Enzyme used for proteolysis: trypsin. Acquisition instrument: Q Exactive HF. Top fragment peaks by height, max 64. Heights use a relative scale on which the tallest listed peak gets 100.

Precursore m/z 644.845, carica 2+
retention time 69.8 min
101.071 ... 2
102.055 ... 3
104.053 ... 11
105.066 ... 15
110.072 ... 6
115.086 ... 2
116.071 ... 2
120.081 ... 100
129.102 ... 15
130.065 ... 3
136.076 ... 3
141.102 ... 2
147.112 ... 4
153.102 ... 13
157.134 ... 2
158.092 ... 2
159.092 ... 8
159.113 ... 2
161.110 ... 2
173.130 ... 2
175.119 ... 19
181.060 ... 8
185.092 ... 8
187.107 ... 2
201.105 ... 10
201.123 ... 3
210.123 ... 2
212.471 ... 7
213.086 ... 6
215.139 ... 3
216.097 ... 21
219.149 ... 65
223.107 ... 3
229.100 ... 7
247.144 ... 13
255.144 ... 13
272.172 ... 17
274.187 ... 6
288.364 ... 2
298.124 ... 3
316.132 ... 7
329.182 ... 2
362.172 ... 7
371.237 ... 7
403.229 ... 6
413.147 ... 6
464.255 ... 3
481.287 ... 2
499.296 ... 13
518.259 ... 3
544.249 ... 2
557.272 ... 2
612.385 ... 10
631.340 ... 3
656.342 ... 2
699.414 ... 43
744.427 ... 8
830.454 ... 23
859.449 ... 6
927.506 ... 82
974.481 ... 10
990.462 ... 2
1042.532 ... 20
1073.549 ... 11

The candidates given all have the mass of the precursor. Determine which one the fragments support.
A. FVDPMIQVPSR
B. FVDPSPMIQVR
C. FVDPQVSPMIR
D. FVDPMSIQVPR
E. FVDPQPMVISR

It is D, FVDPMSIQVPR. b and y ion matches: 8 for A, 8 for B, 7 for C, 12 for D and 7 for E.

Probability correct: 0.90
Interpreted peaks: 175.119 is y1+; 272.172 is y2+; 371.237 is y3+; 499.296 is y4+; 612.385 is y5+; 699.414 is y6+; 830.454 is y7+; 927.506 is y8+; 464.255 is y8++; 1042.532 is y9+; 247.144 is b2+; 362.172 is b3+; 158.092 is y1-NH3+; 255.144 is y2-NH3+; 481.287 is y4-H2O+; 219.149 is a2+; 173.130 is internal-SI-CO; 185.092 is internal-DP-CO; 201.105 is internal-PM-CO; 201.123 is internal-SI; 213.086 is internal-DP; 229.100 is internal-PM; 316.132 is internal-PMS; 329.182 is internal-SIQ; 557.272 is internal-PMSIQ; 656.342 is internal-PMSIQV; 101.071 is imm. Q; 104.053 is imm. M; 120.081 is imm. F
Another precursor seems to contribute: SQVDDLLDEVR (2+), giving 216.097 is b2+; 274.187 is y2+; 403.229 is y3+; 518.259 is y4+; 631.340 is y5+; 744.427 is y6+; 859.449 is y7+; 974.481 is y8+; 1073.549 is y9+